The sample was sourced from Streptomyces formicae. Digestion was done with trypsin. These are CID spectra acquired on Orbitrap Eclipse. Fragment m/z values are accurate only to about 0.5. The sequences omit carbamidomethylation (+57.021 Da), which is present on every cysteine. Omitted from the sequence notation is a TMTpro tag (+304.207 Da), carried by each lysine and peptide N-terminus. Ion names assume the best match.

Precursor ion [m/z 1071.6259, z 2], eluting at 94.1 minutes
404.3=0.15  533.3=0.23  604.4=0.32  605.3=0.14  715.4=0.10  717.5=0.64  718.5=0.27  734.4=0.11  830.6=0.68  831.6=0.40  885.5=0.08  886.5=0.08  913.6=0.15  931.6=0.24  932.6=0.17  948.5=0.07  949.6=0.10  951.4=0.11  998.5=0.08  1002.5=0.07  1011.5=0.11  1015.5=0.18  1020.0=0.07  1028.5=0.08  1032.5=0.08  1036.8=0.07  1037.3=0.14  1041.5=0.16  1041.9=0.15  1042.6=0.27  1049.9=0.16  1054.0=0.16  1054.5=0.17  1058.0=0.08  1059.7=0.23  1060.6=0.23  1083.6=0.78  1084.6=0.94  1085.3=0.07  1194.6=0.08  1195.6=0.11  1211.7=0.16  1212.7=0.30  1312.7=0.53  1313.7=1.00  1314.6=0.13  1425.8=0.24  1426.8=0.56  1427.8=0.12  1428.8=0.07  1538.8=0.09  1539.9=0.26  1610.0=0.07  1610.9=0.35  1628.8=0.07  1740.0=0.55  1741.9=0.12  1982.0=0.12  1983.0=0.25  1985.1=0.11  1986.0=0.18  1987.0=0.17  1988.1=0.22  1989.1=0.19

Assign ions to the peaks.
715.4  y7
885.5  y9 +GI
1083.6  y11 +PT
1211.7  y12 +Q
1312.7  y13 +T
1425.8  y14 +I
1538.8  y15 +L
404.3  b1 +V
533.3  b2 +E
604.4  b3 +A
717.5  b4 +L
830.6  b5 +I
931.6  b6 +T
1059.7  b7 +Q
1194.6  y12-NH3
913.6  b6-H2O
1041.5  b7-H2O
1042.6  b7-NH3
1610.9  b13-NH3
605.3  b3 M+1
718.5  b4 M+1
831.6  b5 M+1
932.6  b6 M+1

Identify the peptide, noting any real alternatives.
VEALITQPTGIAEIAVGR
Confidence: secure

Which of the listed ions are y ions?
y7, y9, y11, y12, y13, y14 and y15.

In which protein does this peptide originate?
Peroxynitrite isomerase (KY5_1368, A0A291Q4F7), residues 101 to 118.